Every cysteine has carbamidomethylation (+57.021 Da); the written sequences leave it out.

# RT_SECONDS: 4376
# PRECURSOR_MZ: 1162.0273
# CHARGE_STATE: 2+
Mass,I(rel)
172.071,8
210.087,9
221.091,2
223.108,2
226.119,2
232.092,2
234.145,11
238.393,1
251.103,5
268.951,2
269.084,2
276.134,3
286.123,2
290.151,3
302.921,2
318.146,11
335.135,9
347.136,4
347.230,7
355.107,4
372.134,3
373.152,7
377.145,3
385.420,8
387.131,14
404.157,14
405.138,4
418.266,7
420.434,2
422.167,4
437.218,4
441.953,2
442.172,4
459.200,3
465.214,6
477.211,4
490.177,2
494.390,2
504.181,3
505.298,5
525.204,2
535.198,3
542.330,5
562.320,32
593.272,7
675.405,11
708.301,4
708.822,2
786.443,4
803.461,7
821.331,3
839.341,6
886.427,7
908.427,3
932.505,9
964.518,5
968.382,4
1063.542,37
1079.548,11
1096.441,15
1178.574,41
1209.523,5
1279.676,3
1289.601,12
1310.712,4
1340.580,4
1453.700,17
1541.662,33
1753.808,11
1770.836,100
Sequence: GNYSMPGYFQN[Deamidated]MEQIGSALSK - 99%
Formula: C101H151N25O34S2; Precursor error: +4.5 ppm; Share of listed intensity explained: 67%; Observed mass: 2322.040 Da; Residues the ladder does not order: G1-N2, P6-Y8, F9-Q10, S20-K21
Marked peaks: 172.071 b2 | 221.091 internal GY | 223.108 internal YS-CO | 234.145 y2 | 251.103 internal YS | 276.134 internal FQ | 286.123 internal MPG | 318.146 internal PGY | 335.135 b3 | 347.230 y3 | 373.152 internal SMPG | 404.157 b4-H2O | 405.138 b4-NH3 | 418.266 y4 | 422.167 b4 | 465.214 internal PGYF | 505.298 y5 | 535.198 b5-H2O | 562.320 y6 | 593.272 internal PGYFQ | 675.405 y7 | 708.301 internal PGYFQN[Deamidated] | 786.443 y8-NH3 | 803.461 y8 | 932.505 y9 | 1063.542 y10 | 1178.574 y11 | 1289.601 y12-NH3 | 1453.700 y13 | 1753.808 y16-NH3 | 1770.836 y16

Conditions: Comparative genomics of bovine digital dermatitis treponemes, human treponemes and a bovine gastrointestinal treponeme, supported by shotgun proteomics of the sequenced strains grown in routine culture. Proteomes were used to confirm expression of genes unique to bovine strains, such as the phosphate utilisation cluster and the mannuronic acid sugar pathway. Recorded for this sample: organism: Treponema phagedenis; material: cell pellet. Proteolytic enzyme: trypsin. These spectra were measured on Q Exactive.